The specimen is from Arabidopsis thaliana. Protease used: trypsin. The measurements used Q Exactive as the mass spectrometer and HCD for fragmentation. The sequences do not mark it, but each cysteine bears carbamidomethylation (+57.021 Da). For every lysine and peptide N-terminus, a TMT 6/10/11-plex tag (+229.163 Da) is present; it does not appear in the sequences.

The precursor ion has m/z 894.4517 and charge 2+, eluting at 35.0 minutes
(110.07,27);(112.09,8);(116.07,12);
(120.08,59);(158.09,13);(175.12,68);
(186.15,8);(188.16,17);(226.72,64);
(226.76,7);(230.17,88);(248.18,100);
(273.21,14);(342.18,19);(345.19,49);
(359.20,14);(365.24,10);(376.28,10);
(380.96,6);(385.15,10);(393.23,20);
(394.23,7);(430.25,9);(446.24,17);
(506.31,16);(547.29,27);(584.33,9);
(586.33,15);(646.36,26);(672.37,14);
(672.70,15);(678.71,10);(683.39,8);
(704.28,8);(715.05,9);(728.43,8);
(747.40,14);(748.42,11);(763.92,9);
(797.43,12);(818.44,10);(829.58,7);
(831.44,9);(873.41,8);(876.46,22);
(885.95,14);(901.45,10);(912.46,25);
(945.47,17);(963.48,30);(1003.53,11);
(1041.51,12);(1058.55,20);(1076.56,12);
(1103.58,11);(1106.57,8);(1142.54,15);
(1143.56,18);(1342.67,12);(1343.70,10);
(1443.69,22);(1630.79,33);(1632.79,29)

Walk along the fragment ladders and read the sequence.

Charge 2+ and m/z 894.4517 put the neutral mass of the precursor at 1786.889 Da.

y ions in order from the C-terminus, measured from water plus a proton (19.018):
y1 175.12: +156.10 = R
y 912.46: +737.34 = a gap, left open
y 1041.51: +129.05 = E
y 1142.54: +101.03 = T
y 1342.67: +200.13 = perhaps L/I + S, or T + V (order unknown)
Step from the final y ion to the whole peptide (MH+): 445.23 = perhaps D + T, or E + S, after taking off the terminal +229.16 (order unknown)

b ions read from the N-terminal end; the starting point is a proton (1.007):
b1 345.19: +344.18 = D with the terminal +229.16
b2 446.24: +101.05 = T
b3 547.29: +101.05 = T
b4 646.36: +99.07 = V
b5 747.40: +101.04 = T
b6 876.46: +129.06 = E
b7 963.48: +87.02 = S
b8 1076.56: +113.08 = L/I

Across the two ladders, b 1076.56 to the complement of y 175.12: 537.22 = a gap, left open

What the steps support is DTTVTESL[537.22]R; they leave the rest open. Each L may be isoleucine.

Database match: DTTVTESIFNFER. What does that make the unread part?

The gap of 537.22 is FNFE, calculated 537.222.
Whole peptide: calculated 1786.894 Da, measured 1786.889.

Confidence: confident
Identified fragments: 112.09 [imm(R-NH3)]; 120.08 [imm(F)]; 158.09 [y1-NH3]; 175.12 [y1]; 230.17 [tag ion]; 345.19 [b1]; 446.24 [b2]; 547.29 [b3]; 646.36 [b4]; 747.40 [b5]; 748.42 [b5 13C]; 876.46 [b6]; 885.95 [parent-NH3++]; 912.46 [y7]; 945.47 [b7-H2O]; 963.48 [b7]; 1041.51 [y8]; 1058.55 [b8-H2O]; 1076.56 [b8]; 1142.54 [y9]; 1143.56 [y9 13C]; 1342.67 [y11]; 1443.69 [y12]